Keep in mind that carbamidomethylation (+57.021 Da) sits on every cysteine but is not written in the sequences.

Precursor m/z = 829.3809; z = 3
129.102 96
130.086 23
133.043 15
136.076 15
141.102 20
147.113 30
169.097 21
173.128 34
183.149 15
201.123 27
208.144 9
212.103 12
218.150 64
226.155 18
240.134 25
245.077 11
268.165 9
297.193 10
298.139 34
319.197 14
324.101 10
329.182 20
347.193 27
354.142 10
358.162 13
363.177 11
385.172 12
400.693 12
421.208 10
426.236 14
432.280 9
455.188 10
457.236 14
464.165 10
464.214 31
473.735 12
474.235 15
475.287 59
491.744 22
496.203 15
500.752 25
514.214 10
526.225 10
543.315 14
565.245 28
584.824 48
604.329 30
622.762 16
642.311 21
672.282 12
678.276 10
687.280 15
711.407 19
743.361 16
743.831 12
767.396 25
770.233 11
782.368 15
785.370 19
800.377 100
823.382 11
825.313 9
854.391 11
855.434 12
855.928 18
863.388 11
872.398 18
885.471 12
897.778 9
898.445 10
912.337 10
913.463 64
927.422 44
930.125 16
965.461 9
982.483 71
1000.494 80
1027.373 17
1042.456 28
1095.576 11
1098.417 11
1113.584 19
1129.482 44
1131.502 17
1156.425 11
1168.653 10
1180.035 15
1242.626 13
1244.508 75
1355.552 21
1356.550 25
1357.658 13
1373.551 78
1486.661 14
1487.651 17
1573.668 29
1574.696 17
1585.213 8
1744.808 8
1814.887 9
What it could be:
  KPAESETGLSLEDSDCYEKEAK, probability 99%
PTMs: only the fixed ones | Intensity explained: 74% | Source protein: RNA-binding protein 20 (RBM20, Q5T481) | Species: Homo sapiens | Order taken from the database: K1-P2, S5-E6
Annotated peaks: 147.113 = y1, 218.150 = y2, 347.193 = y3, 475.287 = y4, 604.329 = y5, 767.396 = y6, 927.422 = y7, 464.214 = y7++, 1042.456 = y8, 1129.482 = y9, 565.245 = y9++, 1244.508 = y10, 622.762 = y10++, 1373.551 = y11, 687.280 = y11++, 743.831 = y12++, 1573.668 = y13, 872.398 = y15++, 226.155 = b2, 297.193 = b3, 426.236 = b4, 642.311 = b6, 743.361 = b7, 800.377 = b8, 400.693 = b8++, 913.463 = b9, 457.236 = b9++, 1000.494 = b10, 500.752 = b10++, 1113.584 = b11, 1242.626 = b12, 1357.658 = b13, 129.102 = y1-H2O, 130.086 = y1-NH3, 201.123 = y2-NH3, 329.182 = y3-H2O, 1355.552 = y11-H2O, 678.276 = y11-H2O++, 863.388 = y15-H2O++, 208.144 = b2-H2O, 363.177 = b7-H2O++, 782.368 = b8-H2O, 982.483 = b10-H2O, 491.744 = b10-H2O++, 1095.576 = b11-H2O, 885.471 = a9, 823.382 = prec-H2O+++, 141.102 = int(PA-CO), 169.097 = int(PA), 245.077 = int(ED), 298.139 = int(PAE), 324.101 = int(CY), 358.162 = int(LED), 385.172 = int(PAES), 421.208 = int(YEK), 514.214 = int(PAESE), 133.043 = imm C(cam), 136.076 = imm Y, 1356.550 = y11-H2O M+1

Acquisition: Species: Homo sapiens. Experimental condition: clinical group: histologically normal; time: fetal; material: heart; extract: basic reversed-phase peptide fractionation; method: basic reversed-phase fractionation, LTQ Orbitrap Elite; fraction: 15. Digestion: trypsin. The experiment used HCD for fragmentation.